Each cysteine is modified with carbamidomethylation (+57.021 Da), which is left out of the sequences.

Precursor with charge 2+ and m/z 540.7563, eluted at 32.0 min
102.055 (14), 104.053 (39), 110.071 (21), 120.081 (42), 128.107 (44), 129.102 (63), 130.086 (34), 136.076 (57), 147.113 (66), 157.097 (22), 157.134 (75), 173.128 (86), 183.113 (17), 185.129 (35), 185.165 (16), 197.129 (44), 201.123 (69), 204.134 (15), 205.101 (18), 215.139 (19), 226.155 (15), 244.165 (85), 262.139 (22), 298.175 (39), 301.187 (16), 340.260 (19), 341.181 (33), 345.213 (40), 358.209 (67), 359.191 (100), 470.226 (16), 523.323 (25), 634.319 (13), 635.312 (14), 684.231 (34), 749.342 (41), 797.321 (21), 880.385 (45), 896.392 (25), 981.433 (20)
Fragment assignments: 147.11: y1 +K; 262.14: y2 +N(deam); 359.19: y3 +P; 749.34: y6 +NFE; 880.39: y7 +M; 981.43: y8 +T; 201.12: b2 +VT; 129.10: y1-H2O; 130.09: y1-NH3; 341.18: y3-H2O; 470.23: y4-H2O; 183.11: b2-H2O; 173.13: a2; 102.06: imm E; 104.05: imm M; 120.08: imm F
Candidates:
  VTMNFEPN(deam)K - fair, 75%
  VTMN(deam)FEPNK - speculative, 20%
Localization is not certain.
Protein match: Integrin alpha-1 (ITGA1, P56199)
Residues: 672-680
Taxon: Homo sapiens
Observed mass: 1079.498 Da

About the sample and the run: The sample was sourced from Homo sapiens. Conditions of this sample: method: Q Exactive, LC-MS/MS. Proteolytic enzyme: trypsin. For these spectra the fragmentation method was HCD.